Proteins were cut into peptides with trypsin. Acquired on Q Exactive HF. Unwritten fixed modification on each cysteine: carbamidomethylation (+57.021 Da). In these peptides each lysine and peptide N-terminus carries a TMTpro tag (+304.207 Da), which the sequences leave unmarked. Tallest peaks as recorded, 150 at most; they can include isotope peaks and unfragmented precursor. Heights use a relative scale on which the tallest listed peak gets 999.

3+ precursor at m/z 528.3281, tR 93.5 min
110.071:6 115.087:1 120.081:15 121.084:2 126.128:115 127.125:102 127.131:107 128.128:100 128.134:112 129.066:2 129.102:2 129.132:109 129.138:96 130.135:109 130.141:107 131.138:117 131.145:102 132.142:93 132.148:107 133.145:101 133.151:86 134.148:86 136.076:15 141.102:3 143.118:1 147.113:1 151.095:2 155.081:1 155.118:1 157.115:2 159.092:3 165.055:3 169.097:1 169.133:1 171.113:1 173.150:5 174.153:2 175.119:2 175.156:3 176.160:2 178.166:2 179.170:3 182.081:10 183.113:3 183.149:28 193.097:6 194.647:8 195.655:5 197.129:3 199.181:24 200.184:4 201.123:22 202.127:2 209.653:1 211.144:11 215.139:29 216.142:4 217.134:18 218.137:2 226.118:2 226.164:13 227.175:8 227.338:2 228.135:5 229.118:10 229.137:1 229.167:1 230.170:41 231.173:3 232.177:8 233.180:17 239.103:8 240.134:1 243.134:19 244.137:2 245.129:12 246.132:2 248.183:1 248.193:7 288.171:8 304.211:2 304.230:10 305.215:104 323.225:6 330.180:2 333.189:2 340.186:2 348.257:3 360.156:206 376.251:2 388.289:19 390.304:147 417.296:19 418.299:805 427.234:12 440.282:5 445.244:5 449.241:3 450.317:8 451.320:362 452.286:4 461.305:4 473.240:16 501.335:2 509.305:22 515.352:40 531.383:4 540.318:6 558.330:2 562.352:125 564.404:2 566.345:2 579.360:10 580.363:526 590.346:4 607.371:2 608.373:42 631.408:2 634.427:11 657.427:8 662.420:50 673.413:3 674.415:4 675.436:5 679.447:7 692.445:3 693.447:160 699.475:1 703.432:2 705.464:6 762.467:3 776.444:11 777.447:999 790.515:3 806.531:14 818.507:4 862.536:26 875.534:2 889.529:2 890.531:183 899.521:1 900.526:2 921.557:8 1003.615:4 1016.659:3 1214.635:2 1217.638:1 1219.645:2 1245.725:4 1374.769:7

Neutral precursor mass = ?
From (m/z − 1.00728) × 3 we get 1581.962 Da.

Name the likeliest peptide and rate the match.
IPFDLLEK (secure, 99%)

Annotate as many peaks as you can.
120.081 = imm F, 121.084 = imm F iso1, 126.128 = reporter, 127.125 = reporter, 127.131 = reporter, 128.128 = reporter, 128.134 = reporter, 129.132 = reporter, 129.138 = reporter, 130.135 = reporter, 130.141 = reporter, 131.138 = reporter, 131.145 = reporter, 132.142 = reporter, 132.148 = reporter, 133.145 = reporter, 133.151 = reporter, 134.148 = reporter, 199.181 = internal LL-CO, 200.184 = internal LL-CO iso1, 201.123 = internal DL-CO, 202.127 = internal DL-CO iso1, 215.139 = internal LE-CO, 216.142 = internal LE-CO iso1, 217.134 = internal PF-CO, 218.137 = internal PF-CO iso1, 226.164 = y1 2+, 227.175 = internal LL, 229.118 = internal DL, 243.134 = internal LE, 244.137 = internal LE iso1, 245.129 = internal PF, 246.132 = internal PF iso1, 305.215 = cleaved tag, 360.156 = internal PFD, 390.304 = a1, 418.299 = b1, 451.320 = y1, 473.240 = internal PFDL, 515.352 = b2, 562.352 = y2-H2O, 580.363 = y2, 634.427 = a3, 662.420 = b3, 675.436 = y3-H2O, 693.447 = y3, 777.447 = b4, 806.531 = y4, 862.536 = a5, 890.531 = b5, 921.557 = y5, 1003.615 = b6